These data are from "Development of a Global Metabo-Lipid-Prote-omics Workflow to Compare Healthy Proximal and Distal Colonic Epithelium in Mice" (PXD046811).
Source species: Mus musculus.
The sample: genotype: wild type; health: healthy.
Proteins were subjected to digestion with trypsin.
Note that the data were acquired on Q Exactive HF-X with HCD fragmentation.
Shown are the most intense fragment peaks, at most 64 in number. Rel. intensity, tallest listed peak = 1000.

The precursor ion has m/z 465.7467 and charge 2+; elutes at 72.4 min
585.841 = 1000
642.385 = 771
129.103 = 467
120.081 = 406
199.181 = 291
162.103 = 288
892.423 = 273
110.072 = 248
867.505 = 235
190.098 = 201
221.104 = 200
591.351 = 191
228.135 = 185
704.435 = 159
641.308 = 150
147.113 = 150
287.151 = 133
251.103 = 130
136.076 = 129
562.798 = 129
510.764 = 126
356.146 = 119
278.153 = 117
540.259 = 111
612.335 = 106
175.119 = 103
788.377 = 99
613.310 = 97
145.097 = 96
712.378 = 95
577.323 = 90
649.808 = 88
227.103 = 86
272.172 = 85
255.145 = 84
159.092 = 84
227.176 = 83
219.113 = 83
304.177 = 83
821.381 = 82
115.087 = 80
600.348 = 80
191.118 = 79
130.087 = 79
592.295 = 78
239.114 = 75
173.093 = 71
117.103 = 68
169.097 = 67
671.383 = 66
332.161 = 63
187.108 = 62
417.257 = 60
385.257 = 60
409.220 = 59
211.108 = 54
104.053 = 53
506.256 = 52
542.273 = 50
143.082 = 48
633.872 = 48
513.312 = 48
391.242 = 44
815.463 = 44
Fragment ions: immonium F at 120.08, immonium Y at 136.08, y1 at 175.12, a2 at 191.12, b2 at 219.11, y2-H2O at 304.18, y4 at 542.27, y5 at 613.31, y6 at 712.38
Best match: FAVAYGFR
Estimated confidence: high, 90%
Alternative assignments: none
PTMs: none
Calculated monoisotopic mass: 929.4759 Da
Matched intensity: 12%
Bonds covered: 4 of 7
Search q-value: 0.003
Taxon: Mus musculus
Likely co-fragmented peptide: ILFRPVASQLPR/3 at m/z 466.29, with b2 at 227.18, y2 at 272.17, y3 at 385.26, y4 at 513.31, y5 at 600.35, y6 at 671.38, y8 at 867.51